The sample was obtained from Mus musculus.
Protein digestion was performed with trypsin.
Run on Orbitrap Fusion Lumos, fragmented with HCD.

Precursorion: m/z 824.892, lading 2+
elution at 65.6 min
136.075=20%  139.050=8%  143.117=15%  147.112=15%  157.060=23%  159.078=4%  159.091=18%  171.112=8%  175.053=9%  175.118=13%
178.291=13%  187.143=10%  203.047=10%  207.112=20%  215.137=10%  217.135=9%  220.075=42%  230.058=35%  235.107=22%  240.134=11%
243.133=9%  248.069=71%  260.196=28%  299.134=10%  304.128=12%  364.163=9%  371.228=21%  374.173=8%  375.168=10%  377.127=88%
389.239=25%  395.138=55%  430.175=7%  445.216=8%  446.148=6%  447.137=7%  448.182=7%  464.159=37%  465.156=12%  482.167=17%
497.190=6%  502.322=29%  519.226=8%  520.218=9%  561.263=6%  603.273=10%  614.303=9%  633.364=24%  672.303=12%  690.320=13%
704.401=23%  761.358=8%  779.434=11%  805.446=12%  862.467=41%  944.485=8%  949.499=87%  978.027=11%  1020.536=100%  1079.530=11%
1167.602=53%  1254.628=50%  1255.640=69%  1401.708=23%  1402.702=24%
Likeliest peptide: C[Carbamidomethyl]SFSFASGTAMLELK
Conf.: 99%
PTMs: carbamidomethylation on C1; Formula: C72H113N17O23S2; Theoretical neutral mass: 1647.7637 Da; Share of listed intensity explained: 73%; Backbone bonds with an ion: 13 of 14; Protein match: Titin (Ttn, A2ASS6); Location: 9280-9294
Fragment ions: {"y1": 147.112, "y2": 260.196, "y3": 389.239, "y4": 502.322, "y5": 633.364, "y6": 704.401, "y7": 805.446, "y8": 862.467, "y9": 949.499, "y10": 1020.536, "y11": 1167.602, "y12": 1254.628, "y13": 1401.708, "b2": 248.069, "b3": 395.138, "b4": 482.167, "y3-H2O": 371.228, "b2-H2O": 230.058, "b3-H2O": 377.127, "b4-H2O": 464.159, "a2": 220.075, "internal-AS": 159.078, "internal-SF-CO": 207.112, "internal-LE-CO": 215.137, "internal-SF": 235.107, "internal-LE": 243.133, "internal-MLE": 374.173, "y12 isotope": 1255.640, "y13 isotope": 1402.702}